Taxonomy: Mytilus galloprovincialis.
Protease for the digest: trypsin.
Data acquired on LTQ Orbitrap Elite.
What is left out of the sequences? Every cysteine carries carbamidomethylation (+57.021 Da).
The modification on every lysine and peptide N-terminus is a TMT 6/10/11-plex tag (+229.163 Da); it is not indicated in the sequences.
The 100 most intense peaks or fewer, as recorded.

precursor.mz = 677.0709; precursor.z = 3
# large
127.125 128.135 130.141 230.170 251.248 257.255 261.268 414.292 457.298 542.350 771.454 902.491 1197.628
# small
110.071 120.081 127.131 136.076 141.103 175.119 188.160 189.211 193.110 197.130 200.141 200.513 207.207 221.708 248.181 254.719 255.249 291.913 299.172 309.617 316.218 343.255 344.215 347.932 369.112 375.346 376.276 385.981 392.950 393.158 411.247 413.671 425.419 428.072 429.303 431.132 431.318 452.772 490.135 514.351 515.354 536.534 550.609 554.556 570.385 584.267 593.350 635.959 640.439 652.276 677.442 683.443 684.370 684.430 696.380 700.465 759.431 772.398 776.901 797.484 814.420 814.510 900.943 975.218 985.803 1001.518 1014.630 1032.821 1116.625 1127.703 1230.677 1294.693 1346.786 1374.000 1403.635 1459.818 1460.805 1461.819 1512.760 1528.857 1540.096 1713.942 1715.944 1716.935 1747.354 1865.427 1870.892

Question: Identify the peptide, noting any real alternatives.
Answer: NLINSMLTVNPAKR
Match probability: 99%

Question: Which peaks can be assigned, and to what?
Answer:
- reporter ion, 128.135
- reporter ion, 130.141
- reporter ion, 127.125
- cleaved tag, 230.170
- b6, 902.491
- b2, 457.298
- b5, 771.454
- y4, 700.465
- y1, 175.119
- y11, 1459.818
- y5, 814.510
- b3, 570.385
- y4-NH3, 683.443
- b1, 344.215
- b4, 684.430
- y7, 1014.630
- y8, 1127.703
- b8, 1116.625
- y5-NH3, 797.484
- reporter ion, 127.131
- a1, 316.218
- a2, 429.303
Probable co-eluting peptide: LAQPPPPVFSAVADHVR (3+, m/z 677.38): y3 411.247, b2 414.292, b3 542.350, y6 696.380, y9 1001.518, y12 1294.693